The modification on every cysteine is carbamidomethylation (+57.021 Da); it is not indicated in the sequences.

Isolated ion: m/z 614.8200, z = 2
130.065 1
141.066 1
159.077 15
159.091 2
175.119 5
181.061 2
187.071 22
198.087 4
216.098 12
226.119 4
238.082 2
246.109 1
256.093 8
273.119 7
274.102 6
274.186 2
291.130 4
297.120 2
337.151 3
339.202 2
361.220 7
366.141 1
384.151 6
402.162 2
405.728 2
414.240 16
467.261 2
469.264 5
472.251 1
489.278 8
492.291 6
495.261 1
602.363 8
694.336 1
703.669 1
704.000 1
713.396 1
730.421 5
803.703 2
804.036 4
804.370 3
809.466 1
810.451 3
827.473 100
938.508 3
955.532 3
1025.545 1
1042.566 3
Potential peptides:
#1 DASQPQLQSVR, high, 99%
Mods: none; Elemental formula: C50H85N17O19; Calculated mass: 1227.6208 Da; Mass error: +3.8 ppm; Share of listed intensity explained: 85%; Bonds covered: 9 of 10; Protein: Beta-crystallin B3 (CRYBB3, P26998); Neutral mass: 1227.625 Da; Order not shown by the fragments: D1-A2
Peak annotations: 159.077 [a2+], 175.119 [y1+], 187.071 [b2+], 198.087 [internal SQ-H2O], 216.098 [internal SQ], 226.119 [internal QP], 246.109 [a3+], 256.093 [b3-H2O+], 274.102 [b3+], 274.186 [y2+], 339.202 [internal PQL], 361.220 [y3+], 384.151 [b4-H2O+], 402.162 [b4+], 405.728 [y7-NH3++], 414.240 [y7++], 467.261 [internal QPQL], 469.264 [y8-H2O++], 472.251 [y4-NH3+], 489.278 [y4+], 602.363 [y5+], 713.396 [y6-NH3+], 730.421 [y6+], 809.466 [y7-H2O+], 810.451 [y7-NH3+], 827.473 [y7+], 938.508 [y8-NH3+], 955.532 [y8+], 1025.545 [y9-NH3+], 1042.566 [y9+]

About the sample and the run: Sample species: Homo sapiens. Fragmentation | HCD.